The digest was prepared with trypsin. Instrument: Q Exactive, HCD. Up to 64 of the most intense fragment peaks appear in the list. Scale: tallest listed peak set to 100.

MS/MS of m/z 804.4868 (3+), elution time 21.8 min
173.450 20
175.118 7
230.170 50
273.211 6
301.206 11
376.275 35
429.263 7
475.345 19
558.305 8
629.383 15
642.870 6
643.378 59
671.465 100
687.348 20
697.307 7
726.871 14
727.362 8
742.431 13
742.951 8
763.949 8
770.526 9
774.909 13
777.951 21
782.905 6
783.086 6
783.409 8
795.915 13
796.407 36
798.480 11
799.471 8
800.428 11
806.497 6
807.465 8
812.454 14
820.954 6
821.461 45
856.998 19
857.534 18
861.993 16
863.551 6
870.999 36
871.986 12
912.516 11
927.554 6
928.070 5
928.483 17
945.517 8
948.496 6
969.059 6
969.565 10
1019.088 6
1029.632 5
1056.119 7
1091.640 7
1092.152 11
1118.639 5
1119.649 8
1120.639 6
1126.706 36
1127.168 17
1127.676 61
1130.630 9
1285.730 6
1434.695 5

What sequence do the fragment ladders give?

Neutral mass 2410.439 Da (precursor m/z 804.4868, 3+).

For the y series, read from the C-terminus and start from water plus a proton (19.018):
y1 376.275: +357.257 = K(+229.16)
y2 475.345: +99.070 = V
y4 671.465: +196.120 = a gap consistent with P + V
y5 770.526: +99.061 = V
y ion 1029.632: +259.106 = a gap consistent with C(+57.02) + V, or M + Q
Interval from the last y ion to the full peptide (MH+): 1381.81 = an unassigned stretch

b series, N-terminal end first, starting from the mass of a proton (1.007):
b1 301.206: +300.199 = A with the terminal +229.16
b2 429.263: +128.057 = Q
b3 558.305: +129.042 = E
b4 687.348: +129.043 = E
b5 800.428: +113.080 = L/I
b6 928.483: +128.055 = Q
b7 1285.730: +357.247 = K(+229.16)

b 1285.730 plus y 1029.632 differs from the neutral mass plus two protons by 97.09 = P

Sequence with mass gaps: (tmt)-AQEELQK(tmt)P{259.106}V{196.120}VK(tmt). Any L could be I.

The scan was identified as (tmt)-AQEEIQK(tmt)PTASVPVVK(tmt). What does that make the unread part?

TAS weighs 259.117, for the gap of 259.106.
PV weighs 196.121, for the gap of 196.120.
The peptide's calculated mass is 2410.440 Da.

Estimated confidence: 99%
Peak labels: y1 = 376.275; y2 = 475.345; y4 = 671.465; y5 = 770.526; y8 = 1029.632; y9 = 1126.706; y11++ = 806.497; y15++ = 1056.119; b1 = 301.206; b2 = 429.263; b3 = 558.305; b4 = 687.348; b5 = 800.428; b6 = 928.483; b7 = 1285.730; b7++ = 643.378; b9++ = 742.431; b10++ = 777.951; b11++ = 821.461; b12++ = 870.999; b14++ = 969.059; b5-NH3 = 783.409; b11-H2O++ = 812.454; b12-H2O++ = 861.993; a1 = 273.211; precursor-H2O+++ = 798.480; cleaved tag = 230.170; b14++ isotope = 969.565